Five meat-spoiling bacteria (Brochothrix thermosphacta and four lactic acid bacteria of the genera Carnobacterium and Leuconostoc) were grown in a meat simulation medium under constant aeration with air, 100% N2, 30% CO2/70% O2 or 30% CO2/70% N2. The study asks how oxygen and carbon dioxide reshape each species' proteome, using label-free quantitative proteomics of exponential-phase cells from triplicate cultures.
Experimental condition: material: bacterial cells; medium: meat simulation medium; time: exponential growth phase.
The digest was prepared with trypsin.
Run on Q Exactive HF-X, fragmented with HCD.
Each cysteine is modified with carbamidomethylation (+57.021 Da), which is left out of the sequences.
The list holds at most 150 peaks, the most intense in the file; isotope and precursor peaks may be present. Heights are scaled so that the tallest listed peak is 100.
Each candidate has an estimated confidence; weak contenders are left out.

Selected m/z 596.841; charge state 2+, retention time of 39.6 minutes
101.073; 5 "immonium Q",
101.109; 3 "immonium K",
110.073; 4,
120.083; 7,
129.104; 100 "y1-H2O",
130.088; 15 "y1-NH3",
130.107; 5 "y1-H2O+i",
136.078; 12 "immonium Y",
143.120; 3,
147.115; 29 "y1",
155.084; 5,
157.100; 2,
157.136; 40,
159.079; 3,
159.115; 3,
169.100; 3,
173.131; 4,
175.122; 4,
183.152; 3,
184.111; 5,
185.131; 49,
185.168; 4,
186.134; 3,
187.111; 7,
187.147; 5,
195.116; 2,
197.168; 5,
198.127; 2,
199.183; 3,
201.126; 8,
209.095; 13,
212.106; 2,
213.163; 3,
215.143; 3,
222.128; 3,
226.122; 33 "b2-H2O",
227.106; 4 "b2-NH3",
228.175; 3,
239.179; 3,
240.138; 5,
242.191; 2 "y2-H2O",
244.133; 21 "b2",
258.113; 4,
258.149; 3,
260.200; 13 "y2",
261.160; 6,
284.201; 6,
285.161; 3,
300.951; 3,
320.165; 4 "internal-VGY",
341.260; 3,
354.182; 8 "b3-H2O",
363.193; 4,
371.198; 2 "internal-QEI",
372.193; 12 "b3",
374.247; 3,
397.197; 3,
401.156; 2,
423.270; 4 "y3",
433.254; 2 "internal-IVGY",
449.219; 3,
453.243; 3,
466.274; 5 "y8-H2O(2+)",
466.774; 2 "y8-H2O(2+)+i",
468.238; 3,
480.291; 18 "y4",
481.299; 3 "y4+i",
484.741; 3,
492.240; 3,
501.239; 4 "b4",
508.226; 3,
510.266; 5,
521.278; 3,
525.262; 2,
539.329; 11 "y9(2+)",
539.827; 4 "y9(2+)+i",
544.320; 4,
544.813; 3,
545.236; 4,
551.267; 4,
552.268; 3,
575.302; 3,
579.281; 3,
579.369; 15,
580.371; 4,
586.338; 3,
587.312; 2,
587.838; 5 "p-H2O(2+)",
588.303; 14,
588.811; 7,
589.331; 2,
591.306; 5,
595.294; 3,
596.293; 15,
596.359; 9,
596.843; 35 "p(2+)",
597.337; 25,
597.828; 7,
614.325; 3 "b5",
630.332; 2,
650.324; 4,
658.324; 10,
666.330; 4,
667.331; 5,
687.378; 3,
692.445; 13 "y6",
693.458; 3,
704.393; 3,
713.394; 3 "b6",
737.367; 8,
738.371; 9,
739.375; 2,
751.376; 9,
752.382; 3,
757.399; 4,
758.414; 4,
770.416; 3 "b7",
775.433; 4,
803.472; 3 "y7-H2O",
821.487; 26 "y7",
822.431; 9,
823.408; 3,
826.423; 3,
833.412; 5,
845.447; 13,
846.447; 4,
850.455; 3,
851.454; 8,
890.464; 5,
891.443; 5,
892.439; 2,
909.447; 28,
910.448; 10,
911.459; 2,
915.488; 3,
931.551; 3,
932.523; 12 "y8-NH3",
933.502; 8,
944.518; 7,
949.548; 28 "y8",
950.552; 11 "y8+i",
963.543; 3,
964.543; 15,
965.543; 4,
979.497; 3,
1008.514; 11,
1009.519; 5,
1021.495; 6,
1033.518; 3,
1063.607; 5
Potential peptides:
1. DKQEIVGYLK | 0.99
Molecular formula: C54H89N13O17 | Calculated monoisotopic mass: 1191.6499 Da | Share of listed intensity explained: 41% | Backbone bonds with an ion: 9 of 9 | Measured neutral mass: 1191.667 Da | Order not fixed by the main ion series: none